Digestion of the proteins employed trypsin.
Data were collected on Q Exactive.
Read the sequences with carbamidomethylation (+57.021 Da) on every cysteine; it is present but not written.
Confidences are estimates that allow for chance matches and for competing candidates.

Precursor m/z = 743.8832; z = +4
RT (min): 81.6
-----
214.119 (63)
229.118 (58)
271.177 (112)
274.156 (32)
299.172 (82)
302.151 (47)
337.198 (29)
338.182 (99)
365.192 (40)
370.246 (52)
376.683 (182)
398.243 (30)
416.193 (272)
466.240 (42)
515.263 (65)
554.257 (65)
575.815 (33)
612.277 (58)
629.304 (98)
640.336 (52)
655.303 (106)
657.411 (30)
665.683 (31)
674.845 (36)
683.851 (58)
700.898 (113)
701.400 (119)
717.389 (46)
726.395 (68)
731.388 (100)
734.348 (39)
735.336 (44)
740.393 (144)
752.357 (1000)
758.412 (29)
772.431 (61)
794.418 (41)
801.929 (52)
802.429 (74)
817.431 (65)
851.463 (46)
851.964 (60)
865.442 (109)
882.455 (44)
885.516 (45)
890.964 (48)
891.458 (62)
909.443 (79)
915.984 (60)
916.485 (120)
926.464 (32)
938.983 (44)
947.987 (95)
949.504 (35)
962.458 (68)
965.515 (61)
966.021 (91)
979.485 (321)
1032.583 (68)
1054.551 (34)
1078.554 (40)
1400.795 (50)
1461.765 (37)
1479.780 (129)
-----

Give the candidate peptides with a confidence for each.
GLGHTGGTLDKLESIPGFNVNLPTSEYR, probability 99%

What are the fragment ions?
752.357: y6, 979.485: y8, 416.193: internal PGFN, 376.683: y6++, 740.393: b15++, 1479.780: b15, 865.442: y7, 655.303: y5, 731.388: b15-H2O++, 338.182: y2, 629.304: internal PGFNVN, 947.987: b19++, 909.443: b10, 962.458: y8-NH3, 817.431: b17++, 554.257: y4, 515.263: internal PGFNV, 214.119: internal NV, 229.118: internal LD, 683.851: b14++, 640.336: b13++, 890.964: b18++, 302.151: internal PGF, 882.455: b18-NH3++, 938.983: b19-H2O++, 735.336: y6-NH3, 466.240: b5, 794.418: b9, 365.192: b4, 1078.554: y9, 734.348: y6-H2O, 1461.765: b15-H2O, 674.845: b14-H2O++, 1054.551: b21++, 575.815: b12++, 337.198: a4
Probably mixed in: GAGLVEVSDPSALFLSERPVGK, charge 3, m/z 743.41; its peaks: 299.172: b4, 398.243: b5, 772.431: y7, 885.516: y8, 1032.583: y9, 1400.795: y13